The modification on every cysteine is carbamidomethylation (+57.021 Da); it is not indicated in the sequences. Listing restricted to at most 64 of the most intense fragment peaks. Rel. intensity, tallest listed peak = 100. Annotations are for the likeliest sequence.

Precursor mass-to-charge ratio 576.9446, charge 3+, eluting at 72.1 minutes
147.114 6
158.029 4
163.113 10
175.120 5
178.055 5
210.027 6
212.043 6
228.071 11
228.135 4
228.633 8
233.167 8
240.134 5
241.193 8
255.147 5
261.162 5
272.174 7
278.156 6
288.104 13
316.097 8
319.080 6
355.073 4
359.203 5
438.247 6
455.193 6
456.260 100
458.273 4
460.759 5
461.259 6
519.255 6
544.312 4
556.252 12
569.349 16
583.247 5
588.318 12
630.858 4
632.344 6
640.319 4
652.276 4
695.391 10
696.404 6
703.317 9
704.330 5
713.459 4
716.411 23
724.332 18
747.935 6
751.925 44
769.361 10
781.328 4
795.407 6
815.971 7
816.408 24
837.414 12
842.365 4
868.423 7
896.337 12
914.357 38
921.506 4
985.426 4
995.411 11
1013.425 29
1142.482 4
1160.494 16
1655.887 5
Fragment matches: 175.12 -> y1 +R | 272.17 -> y2 +P | 359.20 -> y3 +S | 456.26 -> y4 +P | 228.63 -> y4^2 | 569.35 -> y5 +L | 716.41 -> y6 +F | 455.19 -> b4 | 583.25 -> b5 +Q | 914.36 -> b8 +SED | 1013.43 -> b9 +V | 1160.49 -> b10 +F | 255.15 -> y2-NH3 | 438.25 -> y4-H2O | 652.28 -> b6-H2O | 896.34 -> b8-H2O | 995.41 -> b9-H2O | 1142.48 -> b10-H2O | 985.43 -> a9 | 233.17 -> internal FL-CO | 261.16 -> internal FL
Proposed sequence: ESTHQSEDVFLPSPR
Certainty: near certain
Other candidates: none
Modified residues: none | Theoretical neutral mass: 1727.8115 Da | Error: +0.3 ppm | Share of listed intensity explained: 47% | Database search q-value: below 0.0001 | Protein: Rho GTPase-activating protein 5 (ARHGAP5, Q13017) | Residues: 956-970 | Protein's organism: Homo sapiens | Observed mass: 1727.812 Da | Order taken from the database: E1-H4, S6-D8

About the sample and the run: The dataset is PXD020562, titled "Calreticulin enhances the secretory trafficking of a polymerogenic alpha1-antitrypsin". Sample origin: Homo sapiens. Recorded for this sample: strain: Huh7.5; material: hepatoma cells; treatment: transfected with eYFP-ATZ; extract: GFP-Trap pull-down of eYFP-ATZ. The digestion used trypsin. Fragmentation | HCD.